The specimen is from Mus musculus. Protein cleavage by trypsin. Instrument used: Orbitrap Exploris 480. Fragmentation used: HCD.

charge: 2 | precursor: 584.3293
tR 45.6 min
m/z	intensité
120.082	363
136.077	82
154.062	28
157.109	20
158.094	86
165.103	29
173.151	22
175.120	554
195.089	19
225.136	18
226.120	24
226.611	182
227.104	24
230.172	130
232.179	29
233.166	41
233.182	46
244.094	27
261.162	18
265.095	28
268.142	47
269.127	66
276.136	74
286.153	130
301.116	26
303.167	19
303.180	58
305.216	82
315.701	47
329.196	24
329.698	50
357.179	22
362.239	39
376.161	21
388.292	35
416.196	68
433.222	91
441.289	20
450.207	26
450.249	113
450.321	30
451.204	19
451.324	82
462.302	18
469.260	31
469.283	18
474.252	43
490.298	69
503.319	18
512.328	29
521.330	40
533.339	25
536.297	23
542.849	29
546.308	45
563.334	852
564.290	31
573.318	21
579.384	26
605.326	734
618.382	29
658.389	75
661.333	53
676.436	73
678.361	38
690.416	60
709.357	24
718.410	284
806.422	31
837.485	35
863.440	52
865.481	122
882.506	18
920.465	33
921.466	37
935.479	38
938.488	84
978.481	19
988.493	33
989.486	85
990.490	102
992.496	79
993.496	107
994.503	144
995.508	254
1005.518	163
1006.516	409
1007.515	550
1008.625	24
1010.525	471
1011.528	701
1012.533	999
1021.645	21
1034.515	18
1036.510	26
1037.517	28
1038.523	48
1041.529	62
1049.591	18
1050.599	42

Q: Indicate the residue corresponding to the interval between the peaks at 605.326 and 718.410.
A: The separation is 113.084, consistent with leucine or isoleucine (L/I) at residue mass 113.084.

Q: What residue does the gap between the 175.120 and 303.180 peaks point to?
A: The observed gap, 128.060, agrees with the residue mass of glutamine (Q), 128.059.

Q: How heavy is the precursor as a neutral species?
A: (m/z − 1.00728) × 2 = 1166.644 Da.

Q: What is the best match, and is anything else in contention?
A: [+304.2071]-GQDIFQR, 99%

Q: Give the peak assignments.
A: y4 (563.334), b3 (605.326), y1 (175.120), imm. F (120.082), b4 (718.410), y2-17 (286.153), b5 (865.481), y3 (450.249), y3-17 (433.222), y1-17 (158.094), intact tag (305.216), b2 (490.298), a4 (690.416), y2 (303.180), y5-17 (661.333), y4-17 (546.308), b1 (362.239), y5 (678.361), a5 (837.485), y6 (806.422), internal-QDI (357.179), y1-18 (157.109), a2 (462.302)

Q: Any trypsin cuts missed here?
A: No, none.

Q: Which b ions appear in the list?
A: b1, b2, b3, b4 and b5.

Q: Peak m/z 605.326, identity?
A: m/z 605.326 is identified as b3, representing the first 3 residues (GQD), charge 1+.